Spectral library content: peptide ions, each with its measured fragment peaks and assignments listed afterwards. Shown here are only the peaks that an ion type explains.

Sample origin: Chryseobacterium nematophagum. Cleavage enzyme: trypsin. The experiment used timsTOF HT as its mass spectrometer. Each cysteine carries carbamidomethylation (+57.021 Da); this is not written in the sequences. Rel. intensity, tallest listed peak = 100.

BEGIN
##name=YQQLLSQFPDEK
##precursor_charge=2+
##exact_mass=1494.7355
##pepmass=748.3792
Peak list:
> 258.144,3% y2-H2O
> 275.100,4% b2-NH3
> 276.154,5% y2
> 292.128,25% b2
> 342.128,4% int(PDE)
> 391.181,4% y3
> 403.162,6% b3-NH3
> 420.189,32% b3
> 470.225,4% y4-H2O
> 488.236,70% y4
> 505.278,3% a4
> 516.243,2% b4-NH3
> 533.272,23% b4
> 618.362,8% a5
> 629.327,4% b5-NH3
> 635.304,46% y5
> 646.356,13% b5
> 657.840,7% y11-H2O 2+
> 666.845,3% y11 2+
> 715.375,2% b6-H2O
> 733.385,5% b6
> 746.331,5% y6-NH3
> 763.360,18% y6
> 832.377,6% y7-H2O
> 844.412,2% b7-NH3
> 850.393,100% y7
> 861.450,2% b7
> 945.462,4% y8-H2O
> 963.479,61% y8
> 1008.514,7% b8
> 1076.560,40% y9
> 1186.611,17% y10-H2O
> 1204.623,45% y10
> 1315.657,4% y11-NH3
> 1495.747,23% precursor
END
Match confidence: very high